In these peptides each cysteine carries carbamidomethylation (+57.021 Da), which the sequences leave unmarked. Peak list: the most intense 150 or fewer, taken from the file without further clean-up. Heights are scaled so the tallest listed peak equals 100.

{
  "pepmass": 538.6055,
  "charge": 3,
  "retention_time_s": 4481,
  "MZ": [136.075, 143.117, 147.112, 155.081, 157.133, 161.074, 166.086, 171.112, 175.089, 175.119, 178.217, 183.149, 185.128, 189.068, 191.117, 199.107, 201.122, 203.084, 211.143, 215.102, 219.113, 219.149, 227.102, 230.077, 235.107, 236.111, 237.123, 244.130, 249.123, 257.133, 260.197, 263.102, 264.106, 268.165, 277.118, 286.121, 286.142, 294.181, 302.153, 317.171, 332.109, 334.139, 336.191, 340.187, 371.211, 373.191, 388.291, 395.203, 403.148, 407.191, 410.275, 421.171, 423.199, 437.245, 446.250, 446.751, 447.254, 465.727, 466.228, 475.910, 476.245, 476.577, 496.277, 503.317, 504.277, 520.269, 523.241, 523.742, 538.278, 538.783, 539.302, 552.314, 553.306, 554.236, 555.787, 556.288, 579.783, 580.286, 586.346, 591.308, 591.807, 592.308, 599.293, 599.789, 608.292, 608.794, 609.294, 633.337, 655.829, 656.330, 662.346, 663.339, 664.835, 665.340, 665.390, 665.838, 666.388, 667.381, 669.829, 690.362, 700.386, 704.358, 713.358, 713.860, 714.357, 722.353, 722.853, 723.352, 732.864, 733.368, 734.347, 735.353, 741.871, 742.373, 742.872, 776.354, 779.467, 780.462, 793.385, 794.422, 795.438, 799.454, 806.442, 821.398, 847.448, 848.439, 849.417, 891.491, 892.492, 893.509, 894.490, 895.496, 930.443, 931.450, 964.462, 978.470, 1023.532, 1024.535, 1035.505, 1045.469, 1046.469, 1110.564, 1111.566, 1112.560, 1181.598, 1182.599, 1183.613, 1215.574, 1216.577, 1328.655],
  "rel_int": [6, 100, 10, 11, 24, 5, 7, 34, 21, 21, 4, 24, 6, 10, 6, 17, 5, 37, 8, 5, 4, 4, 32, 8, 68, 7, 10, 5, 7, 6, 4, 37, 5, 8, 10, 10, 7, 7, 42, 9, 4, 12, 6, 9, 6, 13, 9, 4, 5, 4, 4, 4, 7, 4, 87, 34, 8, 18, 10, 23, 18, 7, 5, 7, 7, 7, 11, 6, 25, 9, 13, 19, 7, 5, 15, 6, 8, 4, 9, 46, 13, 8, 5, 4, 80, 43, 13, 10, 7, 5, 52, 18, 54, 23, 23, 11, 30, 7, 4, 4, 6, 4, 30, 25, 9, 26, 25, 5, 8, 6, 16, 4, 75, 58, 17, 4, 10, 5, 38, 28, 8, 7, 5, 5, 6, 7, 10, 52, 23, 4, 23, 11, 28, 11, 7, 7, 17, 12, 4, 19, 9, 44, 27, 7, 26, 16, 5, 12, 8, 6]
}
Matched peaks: y1 (147.11) | y2 (260.20) | y3 (388.29) | y4 (503.32) | y6 (779.47) | y7 (894.49) | y8 (1023.53) | y9 (1110.56) | y9 2+ (555.79) | y10 (1181.60) | y10 2+ (591.31) | y11 2+ (664.84) | y12 2+ (722.35) | b2 (171.11) | b3 (286.14) | b13 2+ (734.35) | y11-H2O 2+ (655.83) | a2 (143.12) | internal SED (332.11) | internal DFA (334.14) | internal ASED (403.15) | internal YDK (407.19) | internal DFAS (421.17) | Y immonium (136.08) | y9 2+ 13C (556.29) | y10 2+ 13C (591.81) | y10 2+ 13C2 (592.31) | y11-H2O 2+ 13C (656.33) | y11 2+ 13C (665.34) | y11 2+ 13C2 (665.84) | y12 2+ 13C (722.85) | y12 2+ 13C2 (723.35) | y7 13C (895.50) | y8 13C (1024.54) | y9 13C (1111.57) | y9 13C2 (1112.56) | y10 13C (1182.60)
Leading candidate: AVDFASEDIYDKIK - high, 99%
Elemental formula: C73H112N16O25; Calculated monoisotopic mass: 1612.7985 Da; Bonds covered: 11 of 13; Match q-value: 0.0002; Protein: Very-long-chain 3-oxoacyl-CoA reductase (HSD17B12, Q53GQ0); Position in protein: 106-119; Neutral mass: 1612.795 Da

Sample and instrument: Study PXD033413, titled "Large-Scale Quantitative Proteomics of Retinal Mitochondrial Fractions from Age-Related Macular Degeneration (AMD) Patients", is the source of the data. The sample comes from Homo sapiens. Sample details: material: retinal pigment epithelium, organelle-enriched fraction; clinical group: no AMD (Minnesota Grading System stage 1). Proteolysis was carried out with trypsin. Instrument for these spectra: Orbitrap Fusion Lumos.